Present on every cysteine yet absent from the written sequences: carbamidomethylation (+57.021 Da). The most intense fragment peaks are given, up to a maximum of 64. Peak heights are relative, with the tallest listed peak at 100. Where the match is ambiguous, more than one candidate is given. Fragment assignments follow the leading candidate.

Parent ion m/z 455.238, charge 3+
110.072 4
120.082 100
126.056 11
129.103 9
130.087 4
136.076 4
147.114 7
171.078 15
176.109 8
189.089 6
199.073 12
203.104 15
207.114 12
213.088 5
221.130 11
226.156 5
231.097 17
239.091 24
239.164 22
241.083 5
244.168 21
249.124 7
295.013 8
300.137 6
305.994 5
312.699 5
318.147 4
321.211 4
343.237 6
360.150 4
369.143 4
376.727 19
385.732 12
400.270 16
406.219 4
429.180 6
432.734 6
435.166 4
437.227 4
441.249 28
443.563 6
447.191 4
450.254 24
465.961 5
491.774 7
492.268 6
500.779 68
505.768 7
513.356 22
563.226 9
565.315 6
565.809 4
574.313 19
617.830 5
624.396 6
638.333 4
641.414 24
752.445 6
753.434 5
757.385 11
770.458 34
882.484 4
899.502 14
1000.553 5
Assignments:
147.114: y1
244.168: y2
400.270: y3
513.356: y4
641.414: y5
321.211: y5(2+)
770.458: y6
385.732: y6(2+)
899.502: y7
450.254: y7(2+)
1000.553: y8
500.779: y8(2+)
574.313: y9(2+)
617.830: y10(2+)
129.103: y1-18
130.087: y1-17
226.156: y2-18
312.699: y5-17(2+)
752.445: y6-18
753.434: y6-17
376.727: y6-18(2+)
441.249: y7-18(2+)
491.774: y8-18(2+)
492.268: y8-17(2+)
199.073: b2-18
447.191: b4-18
189.089: a2
203.104: internal-TE-28
213.088: internal-TE-18
221.130: internal-FT-28
231.097: internal-TE
249.124: internal-FT
120.082: F immonium
Sequence: ESFTEEQLRPK
ID confidence: confident
Molecular formula: C59H94N16O21; Matched intensity: 71%; Source protein: E3 ubiquitin-protein ligase TRIM32 (TRIM32, Q13049); Residues whose order the peaks leave open: none

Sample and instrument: The sample material stems from Homo sapiens. Peptide fragmentation: HCD.